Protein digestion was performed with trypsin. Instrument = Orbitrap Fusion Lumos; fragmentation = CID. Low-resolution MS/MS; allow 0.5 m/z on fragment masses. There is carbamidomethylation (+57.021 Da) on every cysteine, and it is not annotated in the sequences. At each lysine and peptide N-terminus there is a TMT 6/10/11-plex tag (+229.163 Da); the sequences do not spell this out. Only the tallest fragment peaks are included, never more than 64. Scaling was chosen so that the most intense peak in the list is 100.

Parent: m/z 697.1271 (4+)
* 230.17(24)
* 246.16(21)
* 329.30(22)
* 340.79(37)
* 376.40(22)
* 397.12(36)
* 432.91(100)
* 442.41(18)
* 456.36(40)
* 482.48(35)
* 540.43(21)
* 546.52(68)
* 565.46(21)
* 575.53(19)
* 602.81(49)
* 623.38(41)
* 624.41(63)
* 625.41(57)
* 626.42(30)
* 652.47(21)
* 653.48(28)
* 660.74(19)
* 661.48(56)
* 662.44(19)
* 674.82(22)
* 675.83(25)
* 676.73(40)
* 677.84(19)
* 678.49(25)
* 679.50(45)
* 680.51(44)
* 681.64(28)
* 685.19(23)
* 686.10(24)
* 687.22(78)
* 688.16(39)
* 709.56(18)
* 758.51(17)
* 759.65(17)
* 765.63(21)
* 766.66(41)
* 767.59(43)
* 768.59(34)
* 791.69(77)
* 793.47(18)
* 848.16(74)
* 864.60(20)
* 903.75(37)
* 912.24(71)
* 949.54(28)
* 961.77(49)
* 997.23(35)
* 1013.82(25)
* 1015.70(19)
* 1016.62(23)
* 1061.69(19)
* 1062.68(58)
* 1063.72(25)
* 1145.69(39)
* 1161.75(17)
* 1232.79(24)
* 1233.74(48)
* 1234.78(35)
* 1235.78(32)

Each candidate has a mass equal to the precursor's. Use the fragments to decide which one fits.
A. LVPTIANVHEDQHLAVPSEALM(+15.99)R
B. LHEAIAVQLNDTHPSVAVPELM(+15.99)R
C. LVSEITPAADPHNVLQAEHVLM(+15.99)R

B, namely LHEAIAVQLNDTHPSVAVPELM(+15.99)R. Match counts for b and y ions: 8 for A, 24 for B and 3 for C.

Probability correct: 99%
Peak labels: 432.91 [b6++], 791.69 [y14++], 848.16 [y15++], 912.24 [y16++], 546.52 [b8++], 661.48 [y5], 961.77 [y17++], 676.73 [y12++], 340.79 [b4++], 482.48 [b7++], 997.23 [y18++], 1013.82 [b17++], 1232.79 [b21++], 652.47 [b16+++ or a4], 864.60 [b6], 662.44 [y5 13C], 793.47 [b5]